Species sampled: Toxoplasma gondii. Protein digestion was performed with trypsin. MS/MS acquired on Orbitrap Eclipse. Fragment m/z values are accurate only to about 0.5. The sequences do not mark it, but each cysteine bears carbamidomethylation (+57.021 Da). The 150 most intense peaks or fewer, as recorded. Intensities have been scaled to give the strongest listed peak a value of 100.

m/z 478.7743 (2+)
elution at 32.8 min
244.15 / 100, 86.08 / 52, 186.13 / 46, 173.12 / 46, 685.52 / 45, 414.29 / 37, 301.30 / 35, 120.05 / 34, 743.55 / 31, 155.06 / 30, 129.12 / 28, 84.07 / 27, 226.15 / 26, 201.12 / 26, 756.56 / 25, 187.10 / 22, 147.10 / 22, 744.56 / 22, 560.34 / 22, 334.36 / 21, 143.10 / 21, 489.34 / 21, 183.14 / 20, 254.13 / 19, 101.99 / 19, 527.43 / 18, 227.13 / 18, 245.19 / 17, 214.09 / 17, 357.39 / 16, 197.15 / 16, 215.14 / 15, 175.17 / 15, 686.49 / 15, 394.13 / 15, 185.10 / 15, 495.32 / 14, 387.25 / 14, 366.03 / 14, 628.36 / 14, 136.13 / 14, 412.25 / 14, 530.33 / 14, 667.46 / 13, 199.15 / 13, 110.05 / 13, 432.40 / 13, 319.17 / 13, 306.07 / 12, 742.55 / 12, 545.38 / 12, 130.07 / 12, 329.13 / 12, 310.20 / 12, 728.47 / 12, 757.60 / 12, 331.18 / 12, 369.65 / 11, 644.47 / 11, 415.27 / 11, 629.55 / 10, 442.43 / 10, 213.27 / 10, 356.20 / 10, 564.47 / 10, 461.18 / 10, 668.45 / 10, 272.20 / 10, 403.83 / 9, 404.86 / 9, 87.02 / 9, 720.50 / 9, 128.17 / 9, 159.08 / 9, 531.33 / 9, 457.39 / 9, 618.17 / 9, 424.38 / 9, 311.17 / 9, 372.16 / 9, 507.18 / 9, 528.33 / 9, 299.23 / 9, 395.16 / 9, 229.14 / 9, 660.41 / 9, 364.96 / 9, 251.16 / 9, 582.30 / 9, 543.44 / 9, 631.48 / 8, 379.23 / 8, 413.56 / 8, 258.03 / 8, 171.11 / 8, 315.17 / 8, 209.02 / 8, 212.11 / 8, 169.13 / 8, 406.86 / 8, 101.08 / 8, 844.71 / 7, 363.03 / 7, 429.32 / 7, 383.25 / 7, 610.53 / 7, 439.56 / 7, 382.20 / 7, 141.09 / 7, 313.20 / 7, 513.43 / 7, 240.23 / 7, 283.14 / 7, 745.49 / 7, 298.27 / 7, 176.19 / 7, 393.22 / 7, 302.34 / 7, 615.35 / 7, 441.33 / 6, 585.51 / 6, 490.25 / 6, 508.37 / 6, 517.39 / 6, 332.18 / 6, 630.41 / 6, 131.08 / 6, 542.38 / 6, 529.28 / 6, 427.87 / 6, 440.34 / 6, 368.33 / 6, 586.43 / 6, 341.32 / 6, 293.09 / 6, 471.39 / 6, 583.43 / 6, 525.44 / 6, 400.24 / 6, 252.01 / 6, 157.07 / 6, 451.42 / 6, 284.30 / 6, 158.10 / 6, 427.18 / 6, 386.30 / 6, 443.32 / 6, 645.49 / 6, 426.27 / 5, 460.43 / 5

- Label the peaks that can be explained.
  y1	147.10
y4	414.29
y5	527.43
y6	628.36
y7	685.52
y8	756.56
b2	201.12
b3	272.20
b4	329.13
y1-H2O	129.12
y2-H2O	226.15
y7-H2O	667.46
b2-H2O	183.14
b3-H2O	254.13
b5-H2O	412.25
b7-H2O	582.30
a1	101.99
a2	173.12
y2 or a3	244.15
immonium L/I	86.08
y4 M+1	415.27
y7 M+1	686.49
y8 M+1	757.60

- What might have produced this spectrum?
  EAAGTLGLPK
ID confidence: 99%